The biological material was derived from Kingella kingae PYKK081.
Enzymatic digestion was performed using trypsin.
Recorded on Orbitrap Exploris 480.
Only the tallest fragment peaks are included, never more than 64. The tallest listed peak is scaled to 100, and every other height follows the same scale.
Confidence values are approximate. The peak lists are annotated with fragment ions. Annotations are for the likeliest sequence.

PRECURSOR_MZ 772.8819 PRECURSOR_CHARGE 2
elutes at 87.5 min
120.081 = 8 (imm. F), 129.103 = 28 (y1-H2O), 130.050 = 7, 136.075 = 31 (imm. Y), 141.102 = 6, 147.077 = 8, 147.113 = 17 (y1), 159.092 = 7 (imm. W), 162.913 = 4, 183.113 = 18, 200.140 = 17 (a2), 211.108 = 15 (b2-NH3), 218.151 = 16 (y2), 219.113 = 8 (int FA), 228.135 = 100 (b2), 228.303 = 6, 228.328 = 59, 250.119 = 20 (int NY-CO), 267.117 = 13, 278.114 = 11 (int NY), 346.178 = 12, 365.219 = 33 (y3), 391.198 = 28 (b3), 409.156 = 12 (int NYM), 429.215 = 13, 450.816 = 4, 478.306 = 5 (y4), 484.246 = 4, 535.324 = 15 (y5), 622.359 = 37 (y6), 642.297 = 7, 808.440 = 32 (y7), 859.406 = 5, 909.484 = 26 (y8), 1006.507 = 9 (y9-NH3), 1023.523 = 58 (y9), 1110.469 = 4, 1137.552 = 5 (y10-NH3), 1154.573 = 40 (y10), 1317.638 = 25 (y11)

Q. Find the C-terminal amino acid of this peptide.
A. That is lysine (K).

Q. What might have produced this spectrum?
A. INYMNTWSGIFAK, 0.99

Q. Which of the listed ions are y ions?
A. y1, y2, y3, y4, y5, y6, y7, y8, y9, y10 and y11.